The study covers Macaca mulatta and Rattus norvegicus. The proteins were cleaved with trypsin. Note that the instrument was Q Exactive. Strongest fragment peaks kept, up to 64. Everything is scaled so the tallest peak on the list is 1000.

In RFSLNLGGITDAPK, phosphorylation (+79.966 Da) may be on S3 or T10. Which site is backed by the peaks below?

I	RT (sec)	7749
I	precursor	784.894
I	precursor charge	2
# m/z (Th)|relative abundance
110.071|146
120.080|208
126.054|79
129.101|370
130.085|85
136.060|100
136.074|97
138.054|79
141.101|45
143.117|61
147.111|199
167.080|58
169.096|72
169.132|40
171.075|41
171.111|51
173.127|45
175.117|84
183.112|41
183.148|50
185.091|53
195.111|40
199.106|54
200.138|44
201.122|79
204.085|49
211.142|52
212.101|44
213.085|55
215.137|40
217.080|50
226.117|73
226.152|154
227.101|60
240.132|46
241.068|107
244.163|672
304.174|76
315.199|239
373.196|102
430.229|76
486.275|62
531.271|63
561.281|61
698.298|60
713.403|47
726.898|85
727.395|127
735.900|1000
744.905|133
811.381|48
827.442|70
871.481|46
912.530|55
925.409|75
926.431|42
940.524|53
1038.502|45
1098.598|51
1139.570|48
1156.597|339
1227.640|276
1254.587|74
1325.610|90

The modification resides on S3; written in full, RFS[+79.9663]LNLGGITDAPK. Ion evidence (y5 at 531.271, b5 at 698.298 and b8 at 925.409) fits S3, not T10.

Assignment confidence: secure
Fragment assignments: immonium F at 120.080, y1-H2O at 129.101, y1-NH3 at 130.085, AP-CO internal at 141.101, LG-CO internal at 143.117, y1 at 147.111, AP internal at 169.096, LG internal at 171.111, IT internal at 215.137, TD internal at 217.080, y2-H2O at 226.152, y2 at 244.163, b2 at 304.174, y3 at 315.199, b3-H3PO4 at 373.196, y4 at 430.229, b4-H3PO4 at 486.275, y5 at 531.271, b10-H2O^2+ at 561.281, b5 at 698.298, b6-H3PO4 at 713.403, precursor-H3PO4^2+ at 735.900, b6 at 811.381, b8-H3PO4 at 827.442, y9 at 871.481, b8 at 925.409, b9-H3PO4 at 940.524, b9 at 1038.502, y11 at 1098.598, b11-H3PO4 at 1156.597, b12-H3PO4 at 1227.640, b11 at 1254.587, b12 at 1325.610